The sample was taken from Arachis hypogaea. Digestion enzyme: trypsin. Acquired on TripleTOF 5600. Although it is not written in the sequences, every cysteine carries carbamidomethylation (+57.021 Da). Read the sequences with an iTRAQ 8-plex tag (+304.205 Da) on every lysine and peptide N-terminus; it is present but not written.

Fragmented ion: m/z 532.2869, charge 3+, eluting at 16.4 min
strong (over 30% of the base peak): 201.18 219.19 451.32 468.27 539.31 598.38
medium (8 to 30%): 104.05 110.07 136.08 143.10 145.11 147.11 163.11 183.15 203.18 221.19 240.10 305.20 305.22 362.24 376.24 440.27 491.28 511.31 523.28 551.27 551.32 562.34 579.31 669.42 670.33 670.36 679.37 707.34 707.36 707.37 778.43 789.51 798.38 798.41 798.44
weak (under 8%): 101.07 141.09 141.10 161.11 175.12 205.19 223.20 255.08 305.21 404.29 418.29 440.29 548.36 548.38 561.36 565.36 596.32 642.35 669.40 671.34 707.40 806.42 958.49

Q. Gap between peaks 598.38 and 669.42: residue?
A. The two peaks differ by 71.04; this matches alanine (A), residue mass 71.04.

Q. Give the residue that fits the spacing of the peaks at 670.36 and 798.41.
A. The match is glutamine (Q): gap 128.05, residue mass 128.06.

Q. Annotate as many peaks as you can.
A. {"104.05": "imm M", "136.08": "imm Y", "305.21": "intact tag", "451.32": "y1+", "468.27": "b1+", "511.31": "a2+", "539.31": "b2+", "598.38": "y2+", "642.35": "a3+", "669.42": "y3+", "670.36": "b3+", "798.41": "b4+"}

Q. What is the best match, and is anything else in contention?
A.
  YAMQQAFK, probability 0.99

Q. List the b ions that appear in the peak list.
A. b1, b2, b3 and b4.

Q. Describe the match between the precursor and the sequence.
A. Against the calculated m/z of 532.3006, the error is -25.7 ppm.